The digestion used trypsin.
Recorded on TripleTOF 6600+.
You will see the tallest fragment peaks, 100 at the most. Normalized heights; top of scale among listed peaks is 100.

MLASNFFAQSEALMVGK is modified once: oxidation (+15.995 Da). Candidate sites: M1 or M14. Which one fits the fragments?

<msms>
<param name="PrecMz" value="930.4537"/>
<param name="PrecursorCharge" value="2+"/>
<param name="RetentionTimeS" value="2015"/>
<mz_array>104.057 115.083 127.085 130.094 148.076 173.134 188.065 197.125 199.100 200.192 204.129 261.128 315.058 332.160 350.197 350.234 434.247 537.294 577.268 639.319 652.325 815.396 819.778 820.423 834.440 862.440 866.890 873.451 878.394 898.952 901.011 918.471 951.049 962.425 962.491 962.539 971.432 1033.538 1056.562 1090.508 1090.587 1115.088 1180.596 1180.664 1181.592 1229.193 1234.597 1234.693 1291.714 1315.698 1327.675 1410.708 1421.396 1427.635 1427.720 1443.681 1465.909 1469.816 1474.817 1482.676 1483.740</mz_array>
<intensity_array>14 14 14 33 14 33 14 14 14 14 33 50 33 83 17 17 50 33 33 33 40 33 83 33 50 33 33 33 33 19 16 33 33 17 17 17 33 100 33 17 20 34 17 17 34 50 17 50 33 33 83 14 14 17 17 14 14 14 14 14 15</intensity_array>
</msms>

The site of modification is M1; the peptide is M[Oxidation]LASNFFAQSEALMVGK. On the basis of b3 at 332.160, y10 at 1033.538 and y12 at 1327.675, the site that fits is M1, not M14.

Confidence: very strong
Peak labels: 261.128 = b2, 332.160 = b3, 434.247 = y4, 834.440 = y8, 962.491 = y9, 1033.538 = y10, 1180.596 = y11, 1327.675 = y12